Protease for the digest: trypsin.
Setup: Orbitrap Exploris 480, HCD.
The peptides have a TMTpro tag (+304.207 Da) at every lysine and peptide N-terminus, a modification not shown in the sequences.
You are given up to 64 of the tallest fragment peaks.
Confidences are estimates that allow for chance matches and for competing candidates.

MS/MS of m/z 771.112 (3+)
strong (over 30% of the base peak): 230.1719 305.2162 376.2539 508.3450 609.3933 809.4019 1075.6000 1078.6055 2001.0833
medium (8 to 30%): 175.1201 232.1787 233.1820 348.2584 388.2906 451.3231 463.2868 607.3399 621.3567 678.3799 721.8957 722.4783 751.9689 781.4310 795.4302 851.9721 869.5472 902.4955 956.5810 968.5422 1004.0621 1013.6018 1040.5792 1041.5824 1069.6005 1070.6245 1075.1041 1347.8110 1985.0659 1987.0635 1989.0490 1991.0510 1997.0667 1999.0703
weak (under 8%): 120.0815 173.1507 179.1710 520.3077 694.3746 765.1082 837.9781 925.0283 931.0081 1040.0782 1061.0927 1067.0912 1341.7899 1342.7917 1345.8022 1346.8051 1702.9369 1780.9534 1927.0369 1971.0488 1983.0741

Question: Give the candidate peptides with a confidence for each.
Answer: ASGSSDKGGSFLTGK
How sure: 99%

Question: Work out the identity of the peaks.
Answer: immonium F (120.0815), intact tag (305.2162), a1 (348.2584), b1 (376.2539), y1 (451.3231), b2 (463.2868), y2 (508.3450), b3 (520.3077), b4 (607.3399), y3 (609.3933), b7 2+ (621.3567), b9 2+ (678.3799), b5 (694.3746), b10 2+ (721.8957), y4 (722.4783), y9 2+ (751.9689), p-H2O 3+ (765.1082), b11 2+ (795.4302), b6 (809.4019), b12 2+ (851.9721), y5 (869.5472), b13 2+ (902.4955), y13 2+ (925.0283), b14 2+ (931.0081), y6 (956.5810), y14 2+ (968.5422), y7 (1013.6018), y8 (1070.6245), b12 (1702.9369)